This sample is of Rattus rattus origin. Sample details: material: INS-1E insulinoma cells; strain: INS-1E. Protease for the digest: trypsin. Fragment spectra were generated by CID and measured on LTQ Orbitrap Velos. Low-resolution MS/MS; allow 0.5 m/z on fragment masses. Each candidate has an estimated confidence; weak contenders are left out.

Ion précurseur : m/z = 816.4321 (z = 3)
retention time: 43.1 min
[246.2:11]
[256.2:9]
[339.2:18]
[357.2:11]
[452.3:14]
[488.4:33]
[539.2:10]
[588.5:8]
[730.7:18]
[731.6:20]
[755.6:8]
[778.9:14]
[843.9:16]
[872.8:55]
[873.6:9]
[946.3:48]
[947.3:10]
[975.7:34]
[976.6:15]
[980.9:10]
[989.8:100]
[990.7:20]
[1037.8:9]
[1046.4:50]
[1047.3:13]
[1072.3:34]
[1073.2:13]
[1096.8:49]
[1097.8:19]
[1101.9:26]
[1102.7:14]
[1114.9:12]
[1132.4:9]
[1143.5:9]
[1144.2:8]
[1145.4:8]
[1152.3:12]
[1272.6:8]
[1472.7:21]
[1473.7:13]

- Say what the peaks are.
  246.2: y2 +AR
975.7: y6
488.4: y6 2+
588.5: y8 2+ +AE
730.7: y10 2+ +RE
843.9: y12 2+ +PE
872.8: y13 2+ +G
946.3: y14 2+ +F
989.8: y15 2+ +S
1046.4: y16 2+ +L
1096.8: y17 2+ +T
1132.4: y18 2+ +A
778.9: y19 3+ +A
256.2: b3 +(+42.01)-AAA
357.2: b4 +T
1143.5: b11
1272.6: b12 +E
1472.7: b14 +AE
1101.9: b18 2+
339.2: b4-H2O
452.3: b5-H2O
539.2: b6-H2O
976.6: y6 isotope
1473.7: b14 isotope

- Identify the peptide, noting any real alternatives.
  #1 (+42.01)-AAATLSFGPEREAEPAK(+304.21)EAR (secure, 99%)

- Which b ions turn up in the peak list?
  b3, b4, b11, b12, b14 and b18.

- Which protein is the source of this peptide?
  Nischarin (Nisch, Q4G017, Rattus norvegicus), residues 2 to 21.